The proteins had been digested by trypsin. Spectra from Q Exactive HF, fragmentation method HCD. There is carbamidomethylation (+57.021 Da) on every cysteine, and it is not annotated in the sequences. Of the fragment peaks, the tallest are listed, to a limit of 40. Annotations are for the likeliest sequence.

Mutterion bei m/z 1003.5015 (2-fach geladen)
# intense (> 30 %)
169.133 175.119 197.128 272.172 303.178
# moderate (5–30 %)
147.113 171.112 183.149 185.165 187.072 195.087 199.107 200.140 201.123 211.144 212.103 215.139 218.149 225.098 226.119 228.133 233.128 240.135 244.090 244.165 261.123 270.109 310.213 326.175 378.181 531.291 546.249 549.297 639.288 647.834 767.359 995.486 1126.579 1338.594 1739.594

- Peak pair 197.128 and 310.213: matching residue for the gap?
  Delta = 113.085; match: leucine or isoleucine (L/I) (residue mass 113.084).

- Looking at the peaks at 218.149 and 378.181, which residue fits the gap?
  Gap 160.032: cysteine (C) with carbamidomethylation, residue mass 160.031.

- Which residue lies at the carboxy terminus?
  K, lysine.

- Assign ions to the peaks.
  m/z 147.113: y1
m/z 169.133: a2
m/z 197.128: b2
m/z 200.140: y2-H2O
m/z 201.123: y2-NH3
m/z 215.139: LT internal
m/z 218.149: y2
m/z 310.213: b3
m/z 378.181: y3
m/z 639.288: y5
m/z 767.359: y6
m/z 1126.579: b10
m/z 1338.594: y11

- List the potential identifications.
  PVLTEKDIDDLQNFCAK
How sure: firm

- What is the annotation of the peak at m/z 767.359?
  m/z 767.359 is assigned as y6, that is, the last 6 residues (QNFCAK), charge 1+.

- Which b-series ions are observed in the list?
  b2, b3 and b10.

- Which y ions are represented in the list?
  y1, y2, y3, y5, y6 and y11.

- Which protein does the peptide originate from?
  Pyruvate kinase (CHLRE_05g234700v5, A0A2K3DST4), residues 906 to 922.